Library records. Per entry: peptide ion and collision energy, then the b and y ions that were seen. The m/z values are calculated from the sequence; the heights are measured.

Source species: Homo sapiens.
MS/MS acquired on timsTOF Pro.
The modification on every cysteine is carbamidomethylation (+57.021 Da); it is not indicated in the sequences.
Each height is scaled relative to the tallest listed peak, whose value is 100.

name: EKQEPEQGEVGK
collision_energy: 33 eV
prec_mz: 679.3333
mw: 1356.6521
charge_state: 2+
mass: [258.145, 303.203, 386.203, 489.267, 515.246, 741.341, 746.368, 843.421, 972.463, 1055.464, 1211.554]
i: [100, 55, 83, 66, 59, 50, 72, 54, 21, 50, 48]
label: ["b2", "y3", "b3", "y5", "b4", "b6", "y7", "y8", "y9", "b9", "b11"]

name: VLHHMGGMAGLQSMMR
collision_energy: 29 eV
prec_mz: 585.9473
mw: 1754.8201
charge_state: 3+
mass: [306.159, 437.200, 487.278, 496.234, 524.232, 552.776, 618.318, 652.291, 660.321, 725.841, 732.361, 765.375, 772.341, 822.396, 828.883, 863.401, 893.433, 934.439, 991.460, 1024.474, 1104.544, 1138.517]
i: [54, 58, 45, 24, 100, 72, 49, 42, 46, 67, 25, 43, 87, 38, 49, 54, 50, 13, 19, 54, 42, 28]
label: ["y2", "y3", "b4", "b10++", "y4", "b11++", "b5", "y5", "b13++", "b14++", "b7", "y6", "y14++", "y7", "y15++", "b8", "y8", "b9", "b10", "y9", "b11", "y11"]

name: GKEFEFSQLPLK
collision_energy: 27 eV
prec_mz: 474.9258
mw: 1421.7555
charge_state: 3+
mass: [260.197, 315.166, 357.250, 462.235, 470.334, 591.277, 598.392, 685.424, 825.378, 832.493]
i: [39, 34, 54, 73, 46, 6, 47, 100, 23, 38]
label: ["y2", "b3", "y3", "b4", "y4", "b5", "y5", "y6", "b7", "y7"]

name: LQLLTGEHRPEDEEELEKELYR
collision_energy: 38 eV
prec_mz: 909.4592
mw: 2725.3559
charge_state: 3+
mass: [338.182, 451.266, 468.318, 569.366, 669.333, 837.446, 917.945, 1079.506, 1130.030, 1186.572, 1243.114, 1337.658]
i: [64, 47, 100, 60, 81, 59, 69, 50, 69, 94, 53, 48]
label: ["y2", "y3", "b4", "b5", "y10++", "y6", "y14++", "y17++", "y18++", "y19++", "y20++", "y10"]

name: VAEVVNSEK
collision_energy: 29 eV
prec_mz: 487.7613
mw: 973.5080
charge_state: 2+
mass: [276.155, 300.155, 363.187, 477.230, 576.299, 675.367, 804.410, 875.447]
i: [53, 46, 100, 60, 51, 40, 76, 64]
label: ["y2", "b3", "y3", "y4", "y5", "y6", "y7", "y8"]

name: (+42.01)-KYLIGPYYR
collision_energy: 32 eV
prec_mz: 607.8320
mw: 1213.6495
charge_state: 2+
mass: [334.176, 560.344, 598.298, 655.320, 768.404, 881.488]
i: [63, 100, 56, 38, 42, 46]
label: ["b2", "b4", "y4", "y5", "y6", "y7"]

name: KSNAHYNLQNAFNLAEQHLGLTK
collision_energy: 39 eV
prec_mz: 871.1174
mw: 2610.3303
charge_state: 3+
mass: [361.245, 401.214, 418.266, 464.735, 538.273, 612.341, 621.305, 668.409, 685.875, 701.337, 751.860, 808.402, 815.379, 843.921, 925.510, 928.464, 996.547, 1037.539, 1056.522, 1109.631, 1126.054, 1170.565, 1182.596, 1223.674, 1233.120, 1241.602, 1370.743]
i: [83, 43, 44, 98, 45, 42, 76, 38, 50, 100, 54, 61, 5, 52, 22, 30, 29, 47, 36, 41, 61, 69, 56, 39, 55, 33, 21]
label: ["y3", "b4", "y4", "b8++", "b5", "y11++", "b11++", "y6", "y12++", "b6", "b13++", "b14++", "b7", "b15++", "y8", "b8", "y9", "y18++", "b9", "y10", "b20++", "b10", "b21++", "y11", "b22++", "b11", "y12"]

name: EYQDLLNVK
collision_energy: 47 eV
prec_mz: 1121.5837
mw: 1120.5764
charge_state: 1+
mass: [360.224, 473.308, 586.392, 649.283, 701.419, 876.410, 975.478]
i: [75, 78, 62, 61, 62, 46, 100]
label: ["y3", "y4", "y5", "b5", "y6", "b7", "b8"]

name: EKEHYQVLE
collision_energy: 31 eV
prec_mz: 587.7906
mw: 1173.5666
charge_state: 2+
mass: [261.145, 524.246, 788.394, 815.368, 914.437, 917.436, 1027.521]
i: [62, 46, 28, 45, 100, 48, 45]
label: ["y2", "b4", "y6", "b6", "b7", "y7", "b8"]

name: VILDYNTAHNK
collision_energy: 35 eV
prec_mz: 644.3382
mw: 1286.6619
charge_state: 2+
mass: [261.156, 398.215, 441.271, 469.252, 570.299, 604.334, 684.342, 819.425, 847.406, 890.462, 962.433, 1075.517, 1141.564, 1188.601]
i: [38, 32, 61, 18, 53, 31, 36, 31, 91, 37, 35, 100, 29, 26]
label: ["y2", "y3", "b4", "y4", "y5", "b5", "y6", "b7", "y7", "b8", "y8", "y9", "b10", "y10"]

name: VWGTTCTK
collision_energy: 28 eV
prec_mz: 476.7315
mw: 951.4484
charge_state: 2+
mass: [248.160, 408.191, 509.239, 610.286, 667.308, 853.387]
i: [41, 34, 41, 59, 100, 40]
label: ["y2", "y3", "y4", "y5", "y6", "y7"]

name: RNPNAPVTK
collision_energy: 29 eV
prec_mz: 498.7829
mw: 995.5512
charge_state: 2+
mass: [248.160, 368.204, 444.282, 482.247, 553.284, 749.405, 850.453]
i: [100, 65, 66, 46, 40, 73, 8]
label: ["y2", "b3", "y4", "b4", "b5", "b7", "b8"]

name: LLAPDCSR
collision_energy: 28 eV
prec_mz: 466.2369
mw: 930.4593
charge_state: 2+
mass: [422.182, 537.209, 634.261, 705.298, 818.383]
i: [45, 47, 48, 100, 75]
label: ["y3", "y4", "y5", "y6", "y7"]

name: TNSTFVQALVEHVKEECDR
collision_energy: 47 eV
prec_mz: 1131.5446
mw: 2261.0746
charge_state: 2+
mass: [579.219, 778.373, 836.357, 849.410, 935.425, 1072.484]
i: [100, 85, 97, 74, 88, 32]
label: ["y4", "b7", "y6", "b8", "y7", "y8"]